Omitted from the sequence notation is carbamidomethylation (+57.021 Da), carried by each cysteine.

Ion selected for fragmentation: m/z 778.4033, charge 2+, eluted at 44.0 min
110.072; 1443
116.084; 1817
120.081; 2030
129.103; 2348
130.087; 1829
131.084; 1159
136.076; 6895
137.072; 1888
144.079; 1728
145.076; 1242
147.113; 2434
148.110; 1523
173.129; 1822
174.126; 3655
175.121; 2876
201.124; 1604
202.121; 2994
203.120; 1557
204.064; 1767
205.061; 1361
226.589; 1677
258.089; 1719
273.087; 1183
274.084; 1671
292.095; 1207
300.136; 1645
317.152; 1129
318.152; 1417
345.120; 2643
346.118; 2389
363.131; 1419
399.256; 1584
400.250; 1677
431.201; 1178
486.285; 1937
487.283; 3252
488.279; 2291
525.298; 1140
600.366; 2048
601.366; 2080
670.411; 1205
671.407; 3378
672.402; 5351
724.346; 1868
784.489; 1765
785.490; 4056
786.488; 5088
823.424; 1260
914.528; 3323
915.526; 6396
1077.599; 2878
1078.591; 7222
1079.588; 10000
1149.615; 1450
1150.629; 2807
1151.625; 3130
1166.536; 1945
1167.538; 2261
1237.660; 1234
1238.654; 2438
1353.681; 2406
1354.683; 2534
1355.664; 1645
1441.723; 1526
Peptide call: YVGQTAIVPMTYGR
Reliability: toss-up
Peak annotations:
110.072; 1443 ?
116.084; 1817 ?
120.081; 2030 ?
129.103; 2348 ?
130.087; 1829 ?
131.084; 1159 ?
136.076; 6895 imm. Y
137.072; 1888 ?
144.079; 1728 ?
145.076; 1242 ?
147.113; 2434 ?
148.110; 1523 ?
173.129; 1822 ?
174.126; 3655 ?
175.121; 2876 y1
201.124; 1604 ?
202.121; 2994 ?
203.120; 1557 ?
204.064; 1767 ?
205.061; 1361 ?
226.589; 1677 ?
258.089; 1719 ?
273.087; 1183 ?
274.084; 1671 ?
292.095; 1207 ?
300.136; 1645 ?
317.152; 1129 ?
318.152; 1417 ?
345.120; 2643 ?
346.118; 2389 ?
363.131; 1419 ?
399.256; 1584 ?
400.250; 1677 ?
431.201; 1178 b4-NH3
486.285; 1937 ?
487.283; 3252 ?
488.279; 2291 ?
525.298; 1140 ?
600.366; 2048 ?
601.366; 2080 ?
670.411; 1205 ?
671.407; 3378 ?
672.402; 5351 ?
724.346; 1868 y6
784.489; 1765 ?
785.490; 4056 ?
786.488; 5088 ?
823.424; 1260 y7
914.528; 3323 ?
915.526; 6396 ?
1077.599; 2878 ?
1078.591; 7222 ?
1079.588; 10000 ?
1149.615; 1450 ?
1150.629; 2807 ?
1151.625; 3130 ?
1166.536; 1945 ?
1167.538; 2261 ?
1237.660; 1234 ?
1238.654; 2438 ?
1353.681; 2406 ?
1354.683; 2534 ?
1355.664; 1645 ?
1441.723; 1526 ?

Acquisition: This one is from Arabidopsis thaliana. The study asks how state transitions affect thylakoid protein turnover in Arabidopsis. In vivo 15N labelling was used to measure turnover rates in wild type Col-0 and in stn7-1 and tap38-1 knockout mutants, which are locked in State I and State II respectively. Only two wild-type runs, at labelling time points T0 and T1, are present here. Conditions of this sample: strain: Col-0; genotype: wild type; treatment: 15N metabolic labelling. Enzymatic digestion was performed using trypsin. MS instrument: Orbitrap Exploris 240 | fragmentation: HCD.